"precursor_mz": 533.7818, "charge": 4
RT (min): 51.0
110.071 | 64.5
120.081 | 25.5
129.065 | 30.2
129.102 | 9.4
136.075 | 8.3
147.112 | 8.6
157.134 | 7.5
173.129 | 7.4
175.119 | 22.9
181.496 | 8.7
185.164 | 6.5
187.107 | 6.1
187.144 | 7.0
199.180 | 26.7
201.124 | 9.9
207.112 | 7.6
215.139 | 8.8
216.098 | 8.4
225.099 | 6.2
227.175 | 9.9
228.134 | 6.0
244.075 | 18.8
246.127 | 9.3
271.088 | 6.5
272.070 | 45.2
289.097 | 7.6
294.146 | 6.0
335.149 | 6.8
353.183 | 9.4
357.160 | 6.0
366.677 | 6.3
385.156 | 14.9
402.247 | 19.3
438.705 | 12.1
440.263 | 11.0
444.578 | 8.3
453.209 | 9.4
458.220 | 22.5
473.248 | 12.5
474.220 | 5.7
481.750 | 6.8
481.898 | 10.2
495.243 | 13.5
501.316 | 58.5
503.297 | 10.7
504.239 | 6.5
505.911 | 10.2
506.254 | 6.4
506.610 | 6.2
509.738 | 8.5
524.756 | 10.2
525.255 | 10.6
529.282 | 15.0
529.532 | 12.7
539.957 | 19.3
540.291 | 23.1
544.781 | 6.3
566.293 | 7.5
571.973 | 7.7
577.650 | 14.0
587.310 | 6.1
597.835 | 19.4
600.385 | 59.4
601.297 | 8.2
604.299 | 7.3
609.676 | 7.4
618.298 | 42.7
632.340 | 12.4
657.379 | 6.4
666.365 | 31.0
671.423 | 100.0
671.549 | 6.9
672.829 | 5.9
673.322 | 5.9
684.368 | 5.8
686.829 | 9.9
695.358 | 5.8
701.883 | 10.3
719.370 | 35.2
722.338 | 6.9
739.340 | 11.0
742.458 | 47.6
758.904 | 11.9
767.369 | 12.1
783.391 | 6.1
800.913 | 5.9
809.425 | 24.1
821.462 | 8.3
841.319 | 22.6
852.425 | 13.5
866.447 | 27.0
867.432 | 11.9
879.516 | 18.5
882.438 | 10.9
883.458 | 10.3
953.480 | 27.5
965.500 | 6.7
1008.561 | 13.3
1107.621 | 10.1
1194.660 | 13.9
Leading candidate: QC(cam)LLTNAHSVEHAAVVQVR
Certainty: near certain
Could also be: none found
Matched intensity: 58%
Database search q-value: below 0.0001
Source protein: Trypsin domain-containing protein (TGME49_277850, S8GAM6)
Protein positions: 323-341
Measured neutral mass: 2131.098 Da
Residues whose order the peaks leave open: Q1-C2, Q17-V18
Peaks accounted for: y1 (175.12); y3 (402.25); y4 (501.32); y5 (600.39); y6 (671.42); y7 (742.46); y8 (879.52); y8 2+ (440.26); y9 (1008.56); y10 (1107.62); y11 (1194.66); y11 2+ (597.84); y12 2+ (666.37); y12 3+ (444.58); y13 2+ (701.88); y14 2+ (758.90); y15 2+ (809.43); y15 3+ (539.96); y16 3+ (577.65); b2 (289.10); y15-NH3 2+ (800.91); b2-H2O (271.09); b2-NH3 (272.07); b3-NH3 (385.16); b7-H2O (783.39); b9-H2O 2+ (504.24); b11-H2O 2+ (618.30); b12-H2O 2+ (686.83); b13-H2O 2+ (722.34); prec-H2O 4+ (529.28); internal SV (187.11); internal LT-CO (187.14); internal LL-CO (199.18); internal LT (215.14); internal TN (216.10); internal HS (225.10); internal LL (227.18); internal VQ (228.13); internal HSVE (453.21); H immonium (110.07); prec-H2O 4+ 13C (529.53); y15 3+ 13C (540.29)

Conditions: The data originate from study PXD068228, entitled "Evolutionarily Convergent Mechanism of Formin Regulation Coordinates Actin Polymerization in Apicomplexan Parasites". The specimen is from Toxoplasma gondii ME49. Conditions of this sample: strain: ME49; extract: in-gel tryptic digest. The digesting enzyme was trypsin. Recorded on Orbitrap Eclipse.